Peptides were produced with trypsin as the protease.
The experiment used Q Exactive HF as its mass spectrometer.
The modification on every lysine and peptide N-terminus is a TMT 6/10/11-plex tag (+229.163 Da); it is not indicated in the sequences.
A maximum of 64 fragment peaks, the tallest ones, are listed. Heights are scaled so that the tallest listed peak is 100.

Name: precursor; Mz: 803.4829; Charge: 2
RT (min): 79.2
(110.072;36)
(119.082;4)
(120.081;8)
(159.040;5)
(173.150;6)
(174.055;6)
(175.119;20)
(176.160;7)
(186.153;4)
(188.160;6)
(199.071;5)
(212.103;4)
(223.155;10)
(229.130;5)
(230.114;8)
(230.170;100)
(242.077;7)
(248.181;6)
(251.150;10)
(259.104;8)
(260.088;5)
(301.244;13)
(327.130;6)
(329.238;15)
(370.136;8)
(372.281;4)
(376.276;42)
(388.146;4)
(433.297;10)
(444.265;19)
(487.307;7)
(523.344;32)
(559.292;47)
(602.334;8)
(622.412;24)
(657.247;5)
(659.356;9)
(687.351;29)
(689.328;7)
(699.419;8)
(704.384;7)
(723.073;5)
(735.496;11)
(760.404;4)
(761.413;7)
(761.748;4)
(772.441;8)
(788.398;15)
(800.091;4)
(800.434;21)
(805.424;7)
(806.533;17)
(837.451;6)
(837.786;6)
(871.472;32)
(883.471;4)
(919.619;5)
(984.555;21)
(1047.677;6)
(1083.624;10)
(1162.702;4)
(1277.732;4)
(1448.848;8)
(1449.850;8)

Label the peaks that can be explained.
230.170: tag ion | 559.292: b3 | 376.276: y1 | 871.472: b6 | 523.344: y2 | 687.351: b4 | 622.412: y3 | 984.555: b7 | 800.434: b5 | 444.265: b2 | 806.533: y5 | 329.238: b1 | 301.244: a1 | 735.496: y4 | 1083.624: b8 | 659.356: a4 | 772.441: a5 | 120.081: imm F | 1047.677: y7 | 919.619: y6 | 1277.732: y9 | 1162.702: y8

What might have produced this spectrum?
VDDQIAIVFK (99%)

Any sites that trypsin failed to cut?
Zero missed sites.

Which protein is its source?
Serine/threonine-protein phosphatase 2A activator (PTPA, A0A5F5PWU1), residues 240 to 249.